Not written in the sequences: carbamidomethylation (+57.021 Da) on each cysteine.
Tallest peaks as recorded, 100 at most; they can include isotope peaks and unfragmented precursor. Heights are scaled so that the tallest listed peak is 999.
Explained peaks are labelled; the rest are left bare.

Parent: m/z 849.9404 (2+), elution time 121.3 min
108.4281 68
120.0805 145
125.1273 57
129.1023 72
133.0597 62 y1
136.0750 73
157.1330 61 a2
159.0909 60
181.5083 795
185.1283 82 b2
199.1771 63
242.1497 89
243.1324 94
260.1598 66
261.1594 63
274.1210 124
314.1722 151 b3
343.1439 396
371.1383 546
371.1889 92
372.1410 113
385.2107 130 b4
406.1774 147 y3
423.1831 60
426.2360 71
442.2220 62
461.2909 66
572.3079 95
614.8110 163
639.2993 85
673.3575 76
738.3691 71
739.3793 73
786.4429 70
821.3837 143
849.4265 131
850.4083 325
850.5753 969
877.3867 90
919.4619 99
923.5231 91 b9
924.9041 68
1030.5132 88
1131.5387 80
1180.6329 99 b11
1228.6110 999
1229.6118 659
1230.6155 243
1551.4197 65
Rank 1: ALEAPSIQIQELCLN 0.90
Mods: only the fixed ones
Monoisotopic mass: 1697.8658 Da
Backbone bonds with an ion: 7 of 14
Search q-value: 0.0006
Observed mass: 1697.866 Da

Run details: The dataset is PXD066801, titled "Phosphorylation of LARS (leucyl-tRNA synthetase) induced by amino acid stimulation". The sample derives from Homo sapiens. Sample conditions: strain: HEK293T; material: cells; genotype: overexpression of FLAG-tagged LARS; extract: anti-FLAG affinity purification, in-gel digest of LARS band. The protease here was trypsin. Spectra from Orbitrap Eclipse.